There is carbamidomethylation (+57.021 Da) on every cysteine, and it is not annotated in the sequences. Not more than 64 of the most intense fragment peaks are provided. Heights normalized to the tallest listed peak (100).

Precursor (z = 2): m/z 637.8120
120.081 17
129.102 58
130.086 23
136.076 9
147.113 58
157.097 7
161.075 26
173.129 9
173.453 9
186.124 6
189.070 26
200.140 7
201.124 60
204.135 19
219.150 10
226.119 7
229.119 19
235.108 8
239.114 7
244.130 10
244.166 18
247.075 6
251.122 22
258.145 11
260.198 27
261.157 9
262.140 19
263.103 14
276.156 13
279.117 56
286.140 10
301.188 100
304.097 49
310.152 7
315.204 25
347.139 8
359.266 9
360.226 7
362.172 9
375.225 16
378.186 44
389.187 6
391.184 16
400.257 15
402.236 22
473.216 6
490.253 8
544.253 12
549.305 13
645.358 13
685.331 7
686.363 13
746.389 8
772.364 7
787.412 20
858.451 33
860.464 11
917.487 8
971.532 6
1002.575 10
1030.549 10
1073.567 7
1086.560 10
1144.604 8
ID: GMDIATHFSPAK (confidence 0.99)
Modifications: none
Bond coverage: 9 of 11
Protein: Stage II sporulation protein E (rsbU, D5RCK9)
Measured neutral mass: 1273.609 Da
Residues the ladder does not order: G1-M2, P10-A11
Ion assignments:
- imm F, 120.081
- y1-H2O, 129.102
- y1-NH3, 130.086
- y1, 147.113
- a2, 161.075
- b2, 189.070
- y2-H2O, 200.140
- y2-NH3, 201.124
- b3, 304.097
- ATH internal, 310.152
- y3, 315.204
- y4, 402.236
- THFS internal, 473.216
- y5, 549.305
- y6, 686.363
- y7, 787.412
- y8, 858.451
- y9, 971.532
- y10, 1086.560

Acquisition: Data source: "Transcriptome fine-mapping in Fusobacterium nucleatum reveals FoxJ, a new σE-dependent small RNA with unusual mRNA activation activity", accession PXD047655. Sample organism: Fusobacterium nucleatum subsp. nucleatum ATCC 23726. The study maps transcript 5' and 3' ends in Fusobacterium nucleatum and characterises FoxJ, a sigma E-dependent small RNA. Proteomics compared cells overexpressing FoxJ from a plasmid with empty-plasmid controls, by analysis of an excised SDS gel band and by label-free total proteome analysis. Sample conditions: strain: ATCC 23726; material: cells; genome: NZ_CP028109.1. The protease here was trypsin. MS2 spectra: HCD, acquired on Orbitrap Fusion.